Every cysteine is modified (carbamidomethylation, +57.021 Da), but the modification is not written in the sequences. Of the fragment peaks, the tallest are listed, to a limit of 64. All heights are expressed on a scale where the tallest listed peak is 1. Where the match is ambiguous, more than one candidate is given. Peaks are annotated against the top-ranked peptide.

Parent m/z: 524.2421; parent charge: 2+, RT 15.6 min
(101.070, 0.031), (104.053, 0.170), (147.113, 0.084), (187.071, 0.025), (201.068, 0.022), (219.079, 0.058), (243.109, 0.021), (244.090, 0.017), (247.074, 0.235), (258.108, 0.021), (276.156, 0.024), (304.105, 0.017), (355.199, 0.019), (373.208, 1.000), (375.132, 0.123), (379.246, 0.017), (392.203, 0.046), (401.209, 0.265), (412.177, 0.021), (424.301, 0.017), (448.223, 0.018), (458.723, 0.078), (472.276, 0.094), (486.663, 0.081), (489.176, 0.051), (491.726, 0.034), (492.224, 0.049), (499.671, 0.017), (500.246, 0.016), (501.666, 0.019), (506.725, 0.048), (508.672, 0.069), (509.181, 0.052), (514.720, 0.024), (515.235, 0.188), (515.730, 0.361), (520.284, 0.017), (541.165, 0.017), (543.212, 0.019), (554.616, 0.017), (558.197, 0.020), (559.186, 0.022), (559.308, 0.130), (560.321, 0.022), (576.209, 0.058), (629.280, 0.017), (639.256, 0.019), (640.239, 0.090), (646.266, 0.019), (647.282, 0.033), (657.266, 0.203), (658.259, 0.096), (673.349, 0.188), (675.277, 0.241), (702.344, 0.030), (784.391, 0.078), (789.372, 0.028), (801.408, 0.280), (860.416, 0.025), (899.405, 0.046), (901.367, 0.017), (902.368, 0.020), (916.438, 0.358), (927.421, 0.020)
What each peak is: 147.11 = y1 +K | 276.16 = y2 +E | 373.21 = y3 +P | 472.28 = y4 +V | 559.31 = y5 +S | 673.35 = y6 +N | 801.41 = y7 +Q | 401.21 = y7 2+ | 916.44 = y8 +D | 458.72 = y8 2+ | 247.07 = b2 +MD | 375.13 = b3 +Q | 489.18 = b4 +N | 576.21 = b5 +S | 675.28 = b6 +V | 901.37 = b8 +PE | 355.20 = y3-H2O | 784.39 = y7-NH3 | 392.20 = y7-H2O 2+ | 899.41 = y8-NH3 | 558.20 = b5-H2O | 559.19 = b5-NH3 | 657.27 = b6-H2O | 219.08 = a2 | 647.28 = a6 | 515.24 = p-H2O 2+ | 515.73 = p-NH3 2+ | 243.11 = QN internal | 244.09 = DQ internal | 101.07 = Imm-Q | 104.05 = Imm-M
Best match: MDQNSVPEK
Confidence in the match: 99%
Mods: none; Error: -0.6 ppm; Share of listed intensity explained: 82%; Neutral mass: 1046.470 Da; Order not shown by the fragments: none

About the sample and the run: The sample: run type: standard. The fragments were produced by HCD. These are synthetic peptides, not a digest.